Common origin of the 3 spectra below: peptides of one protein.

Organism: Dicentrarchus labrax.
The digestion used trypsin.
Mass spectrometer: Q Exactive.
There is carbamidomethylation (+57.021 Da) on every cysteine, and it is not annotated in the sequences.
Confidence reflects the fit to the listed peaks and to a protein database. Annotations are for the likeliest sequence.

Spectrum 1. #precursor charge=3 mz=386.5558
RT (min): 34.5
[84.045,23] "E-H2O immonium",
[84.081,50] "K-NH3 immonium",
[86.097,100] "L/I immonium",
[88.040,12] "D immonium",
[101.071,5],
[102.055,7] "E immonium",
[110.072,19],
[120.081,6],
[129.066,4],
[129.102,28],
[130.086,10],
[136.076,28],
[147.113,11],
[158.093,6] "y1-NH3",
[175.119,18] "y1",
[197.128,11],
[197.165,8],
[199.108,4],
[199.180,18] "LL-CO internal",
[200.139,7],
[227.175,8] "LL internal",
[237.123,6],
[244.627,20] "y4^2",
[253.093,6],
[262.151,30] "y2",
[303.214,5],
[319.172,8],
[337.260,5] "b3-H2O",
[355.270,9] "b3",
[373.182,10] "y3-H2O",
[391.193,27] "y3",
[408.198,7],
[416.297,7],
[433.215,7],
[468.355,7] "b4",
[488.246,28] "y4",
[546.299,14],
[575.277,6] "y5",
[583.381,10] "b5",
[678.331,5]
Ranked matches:
* KLLLDSPESR (0.99)

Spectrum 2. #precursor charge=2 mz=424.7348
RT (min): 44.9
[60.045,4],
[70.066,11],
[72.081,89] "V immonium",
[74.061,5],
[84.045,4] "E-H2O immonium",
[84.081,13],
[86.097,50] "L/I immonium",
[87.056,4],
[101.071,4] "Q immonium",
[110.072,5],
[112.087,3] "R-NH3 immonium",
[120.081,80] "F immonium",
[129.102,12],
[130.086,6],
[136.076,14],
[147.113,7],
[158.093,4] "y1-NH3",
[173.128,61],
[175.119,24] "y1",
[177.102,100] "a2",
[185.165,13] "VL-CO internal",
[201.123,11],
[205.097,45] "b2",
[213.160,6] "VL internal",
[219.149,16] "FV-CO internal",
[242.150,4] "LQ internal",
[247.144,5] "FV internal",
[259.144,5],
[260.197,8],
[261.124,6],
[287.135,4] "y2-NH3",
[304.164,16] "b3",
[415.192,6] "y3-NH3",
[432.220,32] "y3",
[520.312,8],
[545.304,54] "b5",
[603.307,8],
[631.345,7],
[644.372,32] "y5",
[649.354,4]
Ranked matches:
* GFVLQER (0.98)

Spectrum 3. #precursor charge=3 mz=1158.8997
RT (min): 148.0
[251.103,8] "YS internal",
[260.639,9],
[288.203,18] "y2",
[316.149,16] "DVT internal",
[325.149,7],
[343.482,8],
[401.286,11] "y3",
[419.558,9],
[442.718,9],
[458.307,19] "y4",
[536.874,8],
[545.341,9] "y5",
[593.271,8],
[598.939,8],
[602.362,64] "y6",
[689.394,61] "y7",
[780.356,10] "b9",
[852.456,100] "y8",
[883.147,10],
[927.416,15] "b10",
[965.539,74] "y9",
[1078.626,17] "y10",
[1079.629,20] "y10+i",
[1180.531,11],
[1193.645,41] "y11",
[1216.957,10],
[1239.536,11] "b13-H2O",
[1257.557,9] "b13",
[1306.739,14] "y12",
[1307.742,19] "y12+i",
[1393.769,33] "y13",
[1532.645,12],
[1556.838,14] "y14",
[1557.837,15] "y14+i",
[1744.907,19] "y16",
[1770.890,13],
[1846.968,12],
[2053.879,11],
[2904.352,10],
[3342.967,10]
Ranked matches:
* VGSSSAFSGFMAQSADVTSTYSLDILYSGSGILR (0.99)

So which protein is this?
Vitellogenin domain-containing protein (mttp, A0A8C4DHA7).

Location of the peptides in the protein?
GFVLQER (417-423), KLLLDSPESR (476-485), VGSSSAFSGFMAQSADVTSTYSLDILYSGSGILR (632-665).

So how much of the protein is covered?
51 of its 907 residues (6%).